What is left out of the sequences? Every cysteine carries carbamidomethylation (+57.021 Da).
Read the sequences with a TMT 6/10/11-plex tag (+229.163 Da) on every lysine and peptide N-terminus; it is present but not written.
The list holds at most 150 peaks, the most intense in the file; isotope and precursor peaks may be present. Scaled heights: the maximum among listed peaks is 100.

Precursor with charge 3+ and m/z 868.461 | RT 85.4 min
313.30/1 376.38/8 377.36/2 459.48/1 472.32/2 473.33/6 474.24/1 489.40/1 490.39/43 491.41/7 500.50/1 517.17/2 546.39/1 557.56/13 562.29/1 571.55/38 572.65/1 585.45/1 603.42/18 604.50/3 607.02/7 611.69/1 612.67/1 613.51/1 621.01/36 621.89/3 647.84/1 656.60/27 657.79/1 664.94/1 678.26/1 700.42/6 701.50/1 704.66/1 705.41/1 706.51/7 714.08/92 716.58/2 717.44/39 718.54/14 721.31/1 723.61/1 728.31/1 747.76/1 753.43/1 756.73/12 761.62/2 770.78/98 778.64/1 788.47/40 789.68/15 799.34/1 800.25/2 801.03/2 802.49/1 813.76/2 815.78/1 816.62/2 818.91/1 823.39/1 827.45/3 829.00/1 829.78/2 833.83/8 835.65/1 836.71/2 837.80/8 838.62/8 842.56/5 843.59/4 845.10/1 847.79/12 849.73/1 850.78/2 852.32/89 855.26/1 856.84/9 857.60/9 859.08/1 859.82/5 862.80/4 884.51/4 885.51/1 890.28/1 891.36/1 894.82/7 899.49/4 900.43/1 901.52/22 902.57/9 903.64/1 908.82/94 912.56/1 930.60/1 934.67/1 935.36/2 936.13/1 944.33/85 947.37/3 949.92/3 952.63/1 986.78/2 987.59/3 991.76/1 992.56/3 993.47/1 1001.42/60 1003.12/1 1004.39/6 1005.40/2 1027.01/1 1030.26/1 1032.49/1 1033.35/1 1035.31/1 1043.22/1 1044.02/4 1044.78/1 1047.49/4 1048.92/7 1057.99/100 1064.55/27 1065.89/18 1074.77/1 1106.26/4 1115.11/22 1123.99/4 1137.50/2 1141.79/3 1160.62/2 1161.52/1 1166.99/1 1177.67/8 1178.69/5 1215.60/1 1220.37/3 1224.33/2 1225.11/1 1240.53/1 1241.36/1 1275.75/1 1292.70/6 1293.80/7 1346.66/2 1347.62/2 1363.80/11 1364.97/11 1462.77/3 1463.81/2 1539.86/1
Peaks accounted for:
ion	m/z
y1	376.38
y2	490.39
y3	603.42
y4	717.44
y5	788.47
y6	901.52
y7	1064.55
y8	1177.67
y9	1292.70
y10	1363.80
y11	1462.77
y14^2	857.60
b8	947.37
b9	1004.39
b10^2	571.55
b11^2	621.01
b12^2	656.60
b13^2	714.08
b14^2	770.78
b15^2	852.32
b16^2	908.82
b17^2	944.33
b18^2	1001.42
b19^2	1057.99
y2-17	473.33
y4-17	700.42
y6-17	884.51
b16-18^2	899.49
y1 iso1	377.36
y2-17 iso1	474.24
y2 iso1	491.41
y3 iso1	604.50
y4-17 iso1	701.50
y4 iso1	718.54
y6-17 iso1	885.51
y6 iso1	902.57
b9 iso1	1005.40
y8 iso1	1178.69
y10 iso1	1364.97
y11 iso1	1463.81
Putative peptide: TGASCPSGGHVADIYLANINK (0.99)
Modifications: only the fixed ones; Elemental formula: C107[13C]8H185N29[15N]2O35S; Theoretical neutral mass: 2602.3579 Da; Matched intensity: 77%; Bond coverage: 14 of 20; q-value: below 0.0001; Source protein: SLIT-ROBO Rho GTPase-activating protein 2 (Srgap2, Q91Z67); Residues: 816-836; Precursor neutral mass: 2602.361 Da

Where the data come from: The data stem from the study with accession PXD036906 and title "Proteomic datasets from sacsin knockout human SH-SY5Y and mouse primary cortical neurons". Organism of origin: Mus musculus. Peptides were generated by digestion with trypsin. Ions fragmented via CID. Fragment m/z values are accurate only to about 0.5.